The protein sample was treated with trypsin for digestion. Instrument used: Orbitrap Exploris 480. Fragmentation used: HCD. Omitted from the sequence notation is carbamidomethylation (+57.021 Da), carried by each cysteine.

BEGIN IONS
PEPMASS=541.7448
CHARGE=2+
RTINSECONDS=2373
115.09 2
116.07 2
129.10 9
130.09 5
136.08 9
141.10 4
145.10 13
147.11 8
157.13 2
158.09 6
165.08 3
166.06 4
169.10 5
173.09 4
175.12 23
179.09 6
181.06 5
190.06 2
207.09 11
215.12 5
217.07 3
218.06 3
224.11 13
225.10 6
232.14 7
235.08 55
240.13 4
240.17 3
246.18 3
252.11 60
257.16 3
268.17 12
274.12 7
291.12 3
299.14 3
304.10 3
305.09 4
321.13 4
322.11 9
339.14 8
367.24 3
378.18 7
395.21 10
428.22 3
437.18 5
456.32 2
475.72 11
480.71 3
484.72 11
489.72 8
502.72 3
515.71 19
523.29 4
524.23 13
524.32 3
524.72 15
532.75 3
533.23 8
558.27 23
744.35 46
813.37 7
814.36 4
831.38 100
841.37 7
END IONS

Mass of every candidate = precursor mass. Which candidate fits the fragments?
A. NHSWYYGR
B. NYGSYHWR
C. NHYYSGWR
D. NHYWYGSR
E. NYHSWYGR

A. Counting the matched b and y ions gives 9 for A, 2 for B, 4 for C, 4 for D and 4 for E.

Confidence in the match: 99%
Identified fragments:
y6: 831.38
b2: 252.11
b2-NH3: 235.08
y5: 744.35
y4: 558.27
y1: 175.12
a2: 224.11
y7-H2O²⁺: 475.72
y7²⁺: 484.72
int(HS-H2O): 207.09
y3: 395.21
b3-NH3: 322.11
imm. Y: 136.08
b3: 339.14
p-NH3²⁺: 533.23
y6-H2O: 813.37
y3-NH3: 378.18
y2: 232.14
int(SW): 274.12
y1-NH3: 158.09
int(HS): 225.10
y2-NH3: 215.12
int(SWY): 437.18
b3-H2O: 321.13
y6-NH3: 814.36